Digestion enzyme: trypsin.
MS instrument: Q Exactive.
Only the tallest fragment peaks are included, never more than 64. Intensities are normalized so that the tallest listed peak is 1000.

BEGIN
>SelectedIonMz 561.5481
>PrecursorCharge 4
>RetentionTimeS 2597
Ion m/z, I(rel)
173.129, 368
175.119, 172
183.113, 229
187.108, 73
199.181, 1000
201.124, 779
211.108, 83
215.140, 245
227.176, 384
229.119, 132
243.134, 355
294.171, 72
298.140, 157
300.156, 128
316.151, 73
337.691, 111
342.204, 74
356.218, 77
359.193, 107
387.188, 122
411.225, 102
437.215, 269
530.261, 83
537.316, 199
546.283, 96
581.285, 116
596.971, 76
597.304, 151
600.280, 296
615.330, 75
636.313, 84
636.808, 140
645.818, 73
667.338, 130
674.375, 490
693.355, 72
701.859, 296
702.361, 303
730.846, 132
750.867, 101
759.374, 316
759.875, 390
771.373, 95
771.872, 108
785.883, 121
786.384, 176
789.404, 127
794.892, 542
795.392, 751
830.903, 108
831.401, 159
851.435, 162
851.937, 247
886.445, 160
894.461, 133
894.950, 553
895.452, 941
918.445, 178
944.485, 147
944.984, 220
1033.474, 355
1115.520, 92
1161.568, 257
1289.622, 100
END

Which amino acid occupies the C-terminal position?
It is lysine (K).

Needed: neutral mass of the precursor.
Neutral mass = 4 × (m/z − 1.00728) = 2242.163 Da.

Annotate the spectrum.
537.32: y4
674.38: y5
337.69: y5^2+
789.40: y6
918.45: y7
1033.47: y8
1161.57: y9
581.29: y9^2+
1289.62: y10
701.86: y11^2+
759.37: y12^2+
794.89: y13^2+
530.26: y13^3+
851.44: y14^2+
894.95: y15^2+
596.97: y15^3+
944.49: y16^2+
227.18: b2
356.22: b3
636.31: y10-H2O^2+
636.81: y10-NH3^2+
750.87: y12-NH3^2+
785.88: y13-H2O^2+
786.38: y13-NH3^2+
886.45: y15-NH3^2+
199.18: a2
173.13: int. SL-CO
183.11: int. SL-H2O
187.11: int. VS
201.12: int. SL
211.11: int. EV-H2O
215.14: int. LE-CO
229.12: int. EV
243.13: int. LE
298.14: int. EVS-H2O
300.16: int. LAD
316.15: int. EVS
342.20: int. LEV
387.19: int. SLAD
597.30: y15^3+ 13C
702.36: y11^2+ 13C
759.88: y12^2+ 13C
795.39: y13^2+ 13C
851.94: y14^2+ 13C
895.45: y15^2+ 13C
944.98: y16^2+ 13C

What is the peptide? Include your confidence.
ILEVSLADLQKDEDHSFRK - very strong

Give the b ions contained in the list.
b2 and b3.

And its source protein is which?
Small ribosomal subunit protein eS1 (RPS1, A0A2H3HJP7, Gibberella zeae), residues 65 to 83.

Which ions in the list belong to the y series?
y4, y5, y6, y7, y8, y9, y10, y11, y12, y13, y14, y15 and y16.

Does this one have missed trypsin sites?
Count: 2. Location: after K11 and R18.